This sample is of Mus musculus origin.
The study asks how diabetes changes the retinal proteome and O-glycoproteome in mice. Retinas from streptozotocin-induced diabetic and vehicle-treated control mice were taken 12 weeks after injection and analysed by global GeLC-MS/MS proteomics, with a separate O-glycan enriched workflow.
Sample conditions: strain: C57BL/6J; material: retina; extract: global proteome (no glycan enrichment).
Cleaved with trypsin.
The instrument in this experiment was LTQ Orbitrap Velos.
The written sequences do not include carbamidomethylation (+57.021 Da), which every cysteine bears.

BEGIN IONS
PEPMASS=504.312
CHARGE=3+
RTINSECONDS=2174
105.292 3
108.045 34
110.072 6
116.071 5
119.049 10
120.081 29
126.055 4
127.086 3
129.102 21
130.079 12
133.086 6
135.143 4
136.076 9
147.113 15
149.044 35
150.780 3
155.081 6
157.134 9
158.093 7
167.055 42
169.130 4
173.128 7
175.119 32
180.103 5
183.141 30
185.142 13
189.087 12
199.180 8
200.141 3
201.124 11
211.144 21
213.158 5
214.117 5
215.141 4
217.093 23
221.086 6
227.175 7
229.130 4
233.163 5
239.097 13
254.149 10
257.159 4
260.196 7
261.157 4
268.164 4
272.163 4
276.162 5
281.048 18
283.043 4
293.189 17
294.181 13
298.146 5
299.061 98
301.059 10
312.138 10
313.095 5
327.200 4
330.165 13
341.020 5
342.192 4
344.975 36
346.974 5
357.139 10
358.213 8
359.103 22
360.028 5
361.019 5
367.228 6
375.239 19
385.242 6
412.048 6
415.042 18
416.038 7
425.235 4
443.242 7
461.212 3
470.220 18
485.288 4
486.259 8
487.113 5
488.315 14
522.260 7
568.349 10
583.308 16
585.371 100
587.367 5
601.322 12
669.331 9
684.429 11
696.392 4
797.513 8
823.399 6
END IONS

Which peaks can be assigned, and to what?
m/z 175.119: y1
m/z 375.239: y3
m/z 488.315: y4
m/z 585.371: y5
m/z 293.189: y5++
m/z 684.429: y6
m/z 797.513: y7
m/z 330.165: b3
m/z 443.242: b4
m/z 601.322: b6
m/z 158.093: y1-NH3
m/z 257.159: y2-NH3
m/z 358.213: y3-NH3
m/z 568.349: y5-NH3
m/z 425.235: b4-H2O
m/z 583.308: b6-H2O
m/z 696.392: b7-H2O
m/z 189.087: a2
m/z 385.242: internal ILSA

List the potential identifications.
1. SEILSAILVPLTVR	firm